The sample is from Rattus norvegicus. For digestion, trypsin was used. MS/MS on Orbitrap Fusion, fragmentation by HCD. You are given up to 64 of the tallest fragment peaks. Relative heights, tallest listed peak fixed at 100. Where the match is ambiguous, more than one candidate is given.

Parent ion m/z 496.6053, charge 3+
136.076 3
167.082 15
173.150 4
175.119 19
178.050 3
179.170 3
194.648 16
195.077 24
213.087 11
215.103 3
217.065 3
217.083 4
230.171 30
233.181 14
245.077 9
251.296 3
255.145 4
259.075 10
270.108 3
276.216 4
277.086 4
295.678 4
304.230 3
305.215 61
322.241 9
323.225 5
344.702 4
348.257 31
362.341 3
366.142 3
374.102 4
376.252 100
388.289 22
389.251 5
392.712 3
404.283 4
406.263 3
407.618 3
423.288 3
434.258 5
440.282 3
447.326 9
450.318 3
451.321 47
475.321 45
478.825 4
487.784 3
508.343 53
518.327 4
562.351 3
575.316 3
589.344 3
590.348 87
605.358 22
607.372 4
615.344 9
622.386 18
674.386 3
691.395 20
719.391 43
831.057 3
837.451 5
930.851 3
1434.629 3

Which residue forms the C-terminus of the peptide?
K = lysine.

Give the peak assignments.
ion	m/z
int VD	215.103
int DE-28	217.083
int DE	245.077
int EM(+15.99)-18	259.075
int EM(+15.99)	277.086
whole tag	305.215
a1	348.257
b1	376.252
a2	447.326
y1	451.321
b2	475.321
y2	508.343
a3	562.351
b3	590.348
y3-17	605.358
y3	622.386
a4	691.395
b4	719.391

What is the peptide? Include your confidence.
- (+304.21)-AVDEM(+15.99)NGK(+304.21)	confident

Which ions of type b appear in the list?
b1, b2, b3 and b4.

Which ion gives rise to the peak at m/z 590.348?
The peak at m/z 590.348 is the ion b3, which here means the first 3 residues (AVD), charge 1+.